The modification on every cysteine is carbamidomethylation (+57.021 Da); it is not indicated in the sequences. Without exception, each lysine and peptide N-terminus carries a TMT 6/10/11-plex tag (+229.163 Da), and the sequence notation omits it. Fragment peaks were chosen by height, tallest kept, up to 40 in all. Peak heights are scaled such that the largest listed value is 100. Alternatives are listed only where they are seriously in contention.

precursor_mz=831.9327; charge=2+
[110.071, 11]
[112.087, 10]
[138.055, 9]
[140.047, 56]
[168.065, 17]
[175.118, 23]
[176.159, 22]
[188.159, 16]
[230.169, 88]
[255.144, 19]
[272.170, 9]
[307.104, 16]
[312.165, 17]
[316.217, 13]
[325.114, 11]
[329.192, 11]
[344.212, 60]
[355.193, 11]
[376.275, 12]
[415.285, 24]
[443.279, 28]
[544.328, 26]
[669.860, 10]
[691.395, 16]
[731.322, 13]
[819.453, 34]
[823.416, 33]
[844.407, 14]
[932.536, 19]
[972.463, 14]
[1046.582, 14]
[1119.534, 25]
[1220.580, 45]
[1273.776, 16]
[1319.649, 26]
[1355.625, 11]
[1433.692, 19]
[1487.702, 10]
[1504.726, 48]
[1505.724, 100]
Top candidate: NVTFQINCQGPR (almost certain, 99%)
Modifications: only the fixed ones
Molecular formula: C68[13C]4H116N21[15N]O21S
Calculated monoisotopic mass: 1661.8511 Da
Precursor mass error: -0.1 ppm
Backbone bonds with an ion: 10 of 11
Neutral mass: 1661.851 Da
Annotation:
m/z 112.09: immonium R-NH3
m/z 175.12: y1
m/z 230.17: tag ion
m/z 255.14: y2-NH3
m/z 272.17: y2
m/z 312.17: y3-NH3
m/z 316.22: a1
m/z 329.19: y3
m/z 344.21: b1
m/z 415.29: a2
m/z 443.28: b2
m/z 544.33: b3
m/z 691.40: b4
m/z 731.32: y6
m/z 819.45: b5
m/z 823.42: p-NH3^2
m/z 844.41: y7
m/z 932.54: b6
m/z 972.46: y8
m/z 1046.58: b7
m/z 1119.53: y9
m/z 1220.58: y10
m/z 1319.65: y11

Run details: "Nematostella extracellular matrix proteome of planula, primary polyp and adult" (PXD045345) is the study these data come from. The sample was sourced from Nematostella vectensis. Conditions of this sample: material: decellularized mesoglea (extracellular matrix). Proteolysis was carried out with trypsin. The mass spectrometer used for acquisition was Q Exactive.